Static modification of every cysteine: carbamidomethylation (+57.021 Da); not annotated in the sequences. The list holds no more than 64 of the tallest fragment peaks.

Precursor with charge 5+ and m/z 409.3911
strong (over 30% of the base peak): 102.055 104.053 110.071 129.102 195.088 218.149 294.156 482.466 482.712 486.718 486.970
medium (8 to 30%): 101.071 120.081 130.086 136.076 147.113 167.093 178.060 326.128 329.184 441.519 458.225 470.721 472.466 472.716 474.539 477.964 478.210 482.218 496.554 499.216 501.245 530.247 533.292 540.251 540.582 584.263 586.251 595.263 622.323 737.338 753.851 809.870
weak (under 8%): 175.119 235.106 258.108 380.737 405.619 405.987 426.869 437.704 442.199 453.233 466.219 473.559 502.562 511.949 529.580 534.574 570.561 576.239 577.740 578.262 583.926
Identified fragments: 129.102: a2; 110.071: immonium H; 104.053: immonium M; 218.149: y2; 294.156: b3; 102.055: immonium E; 147.113: y1; 120.081: immonium F; 130.086: y1-NH3; 474.539: b13^3; 595.263: y10^2; 737.338: y6; 458.225: y4-NH3; 584.263: y15^3 M+1; 622.323: y5; 329.184: y3-H2O; 586.251: y10-H2O^2; 101.071: immonium Q; 473.559: y12^3; 502.562: y13^3; 437.704: y7^2; 405.987: parent-NH3^5; 466.219: y8^2; 583.926: y15^3
Match: VGHM[Oxidation]PSTKEEGHDFQEAK (60%); else VGHMP[Oxidation]STKEEGHDFQEAK (40%)

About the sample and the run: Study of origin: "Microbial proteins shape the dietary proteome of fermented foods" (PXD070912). Protease used: trypsin. Spectra from Orbitrap Exploris 480, fragmentation method HCD.